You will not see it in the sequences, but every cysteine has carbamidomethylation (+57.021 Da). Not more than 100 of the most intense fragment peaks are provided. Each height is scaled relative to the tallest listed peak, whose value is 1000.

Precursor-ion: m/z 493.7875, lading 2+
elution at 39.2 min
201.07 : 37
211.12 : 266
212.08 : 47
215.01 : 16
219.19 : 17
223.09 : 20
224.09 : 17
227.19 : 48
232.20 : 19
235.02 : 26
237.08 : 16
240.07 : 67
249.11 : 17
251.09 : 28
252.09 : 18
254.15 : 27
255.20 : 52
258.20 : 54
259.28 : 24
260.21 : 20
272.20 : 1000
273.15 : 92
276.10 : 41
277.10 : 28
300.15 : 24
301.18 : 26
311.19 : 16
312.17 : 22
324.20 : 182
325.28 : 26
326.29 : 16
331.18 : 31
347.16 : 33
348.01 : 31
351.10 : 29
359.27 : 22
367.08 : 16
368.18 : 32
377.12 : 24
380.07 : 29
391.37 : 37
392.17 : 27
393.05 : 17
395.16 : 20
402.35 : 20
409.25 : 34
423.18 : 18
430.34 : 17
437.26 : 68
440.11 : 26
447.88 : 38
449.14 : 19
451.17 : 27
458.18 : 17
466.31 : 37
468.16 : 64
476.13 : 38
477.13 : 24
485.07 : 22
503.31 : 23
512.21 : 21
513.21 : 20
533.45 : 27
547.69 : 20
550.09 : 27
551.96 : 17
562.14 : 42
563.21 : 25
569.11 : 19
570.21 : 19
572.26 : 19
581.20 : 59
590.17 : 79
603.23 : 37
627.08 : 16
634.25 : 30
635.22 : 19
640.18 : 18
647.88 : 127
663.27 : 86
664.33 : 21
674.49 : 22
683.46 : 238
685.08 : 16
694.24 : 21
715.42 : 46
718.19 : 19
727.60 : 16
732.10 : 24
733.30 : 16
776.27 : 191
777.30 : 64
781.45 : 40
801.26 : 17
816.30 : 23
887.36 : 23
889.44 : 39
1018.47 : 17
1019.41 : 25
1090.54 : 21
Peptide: PIILYDPR (98%)
Modified residues: none
Monoisotopic mass: 985.5597 Da
Precursor mass error: +0.8 ppm
Backbone bonds with an ion: 5 of 7
Protein match: Sporulation initiation inhibitor protein Soj (soj, P37522)
Measured neutral mass: 985.560 Da
Order not fixed by the main ion series: Y5-D6, P7-R8
Labelled peaks:
211.12	b2
254.15	y2-H2O
255.20	y2-NH3
272.20	y2
324.20	b3
409.25	a4
437.26	b4
663.27	y5
664.33	y5 13C
715.42	b6
776.27	y6
777.30	y6 13C
889.44	y7

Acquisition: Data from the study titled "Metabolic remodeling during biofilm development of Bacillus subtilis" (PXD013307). The sample is from Bacillus subtilis subsp. subtilis NCIB 3610 = ATCC 6051 = DSM 10. Experimental condition: strain: NCIB 3610; material: pellicle biofilm cells; time: 32 h. The digest was prepared with trypsin. Precursors were fragmented using HCD. MS2 resolution: low (0.5 m/z tolerance).